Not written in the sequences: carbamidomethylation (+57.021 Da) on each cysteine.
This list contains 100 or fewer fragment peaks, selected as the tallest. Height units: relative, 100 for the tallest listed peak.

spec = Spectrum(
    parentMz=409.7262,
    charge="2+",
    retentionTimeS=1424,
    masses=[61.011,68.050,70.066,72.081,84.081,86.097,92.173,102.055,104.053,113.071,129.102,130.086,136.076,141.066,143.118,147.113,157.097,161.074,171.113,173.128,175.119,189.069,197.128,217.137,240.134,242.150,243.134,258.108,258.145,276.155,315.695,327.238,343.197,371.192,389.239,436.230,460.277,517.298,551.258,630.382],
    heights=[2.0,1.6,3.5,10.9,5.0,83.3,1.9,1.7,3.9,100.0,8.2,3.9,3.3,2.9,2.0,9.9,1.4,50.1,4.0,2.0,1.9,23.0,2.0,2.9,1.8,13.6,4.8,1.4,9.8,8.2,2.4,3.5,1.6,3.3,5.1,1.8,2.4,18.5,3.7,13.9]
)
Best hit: GMLGALEK (very strong, 99%)
Calculated mass: 817.4368 Da | Error: +1.3 ppm | Bond coverage: 6 of 7 | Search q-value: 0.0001 | From protein: Polyribonucleotide nucleotidyltransferase (pnp, B6ENE6) | Location: 296-303
Fragment annotation: 147.113 -> y1 +K, 276.155 -> y2 +E, 389.239 -> y3 +L, 460.277 -> y4 +A, 517.298 -> y5 +G, 630.382 -> y6 +L, 315.695 -> y6++, 189.069 -> b2 +GM, 129.102 -> y1-H2O, 130.086 -> y1-NH3, 258.145 -> y2-H2O, 161.074 -> a2, 143.118 -> internal LG-CO, 171.113 -> internal LG, 242.150 -> internal LGA, 243.134 -> internal LE, 371.192 -> internal GALE, 84.081 -> immonium K-NH3, 86.097 -> immonium L/I, 102.055 -> immonium E, 104.053 -> immonium M

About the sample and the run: Derived from Aliivibrio salmonicida LFI1238. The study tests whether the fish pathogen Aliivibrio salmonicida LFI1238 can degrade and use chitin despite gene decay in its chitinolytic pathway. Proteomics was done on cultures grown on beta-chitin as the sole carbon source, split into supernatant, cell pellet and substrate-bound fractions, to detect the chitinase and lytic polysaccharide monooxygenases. The sample: strain: LFI1238; medium: minimal medium with 1% beta-chitin as sole carbon source; time: mid-exponential phase. The proteins had been digested by trypsin. Instrument: Q Exactive; fragmentation: HCD.